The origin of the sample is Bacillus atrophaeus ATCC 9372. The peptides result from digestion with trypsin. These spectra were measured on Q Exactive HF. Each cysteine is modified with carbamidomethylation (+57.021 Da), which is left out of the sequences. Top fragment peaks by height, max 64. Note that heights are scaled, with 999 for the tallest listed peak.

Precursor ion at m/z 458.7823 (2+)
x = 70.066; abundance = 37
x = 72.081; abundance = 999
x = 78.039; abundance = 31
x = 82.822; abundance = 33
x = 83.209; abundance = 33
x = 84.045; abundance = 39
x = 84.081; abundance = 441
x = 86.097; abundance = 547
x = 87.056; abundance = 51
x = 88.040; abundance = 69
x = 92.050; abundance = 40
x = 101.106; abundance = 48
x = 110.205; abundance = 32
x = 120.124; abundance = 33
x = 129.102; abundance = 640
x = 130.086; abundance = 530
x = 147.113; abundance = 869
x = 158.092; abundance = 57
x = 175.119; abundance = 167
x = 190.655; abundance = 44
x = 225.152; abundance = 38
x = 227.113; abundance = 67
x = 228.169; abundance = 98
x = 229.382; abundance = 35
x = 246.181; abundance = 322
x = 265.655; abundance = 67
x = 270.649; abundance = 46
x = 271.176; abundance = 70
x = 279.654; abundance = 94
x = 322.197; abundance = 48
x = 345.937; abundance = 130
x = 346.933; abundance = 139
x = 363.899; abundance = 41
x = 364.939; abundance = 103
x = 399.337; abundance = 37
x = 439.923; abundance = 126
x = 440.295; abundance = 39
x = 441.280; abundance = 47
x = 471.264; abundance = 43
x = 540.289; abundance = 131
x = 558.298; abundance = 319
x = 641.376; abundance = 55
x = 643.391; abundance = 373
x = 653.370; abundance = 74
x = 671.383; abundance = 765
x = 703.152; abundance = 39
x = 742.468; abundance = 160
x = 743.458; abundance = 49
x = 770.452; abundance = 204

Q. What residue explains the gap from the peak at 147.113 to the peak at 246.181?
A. Peak-to-peak difference 99.068; matches valine (V), residue mass 99.068.

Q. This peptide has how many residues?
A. The peptide has 8 residues.

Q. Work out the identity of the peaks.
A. y1 = 147.113; y2 = 246.181; b4 = 471.264; b5 = 558.298; b5++ = 279.654; b6 = 671.383; b7 = 770.452; y1-H2O = 129.102; y1-NH3 = 130.086; y2-H2O = 228.169; b2-NH3 = 227.113; b5-H2O = 540.289; b5-H2O++ = 270.649; b6-H2O = 653.370; a6 = 643.391; V immonium = 72.081; K-NH3 immonium = 84.081; L/I immonium = 86.097; N immonium = 87.056; K immonium = 101.106

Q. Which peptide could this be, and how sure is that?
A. SRNLSIVK, probability 99%

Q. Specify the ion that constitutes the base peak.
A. What appears at m/z 72.081 is V immonium, namely the immonium ion of valine.

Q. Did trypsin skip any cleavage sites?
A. Yes; the enzyme missed 1, after R2.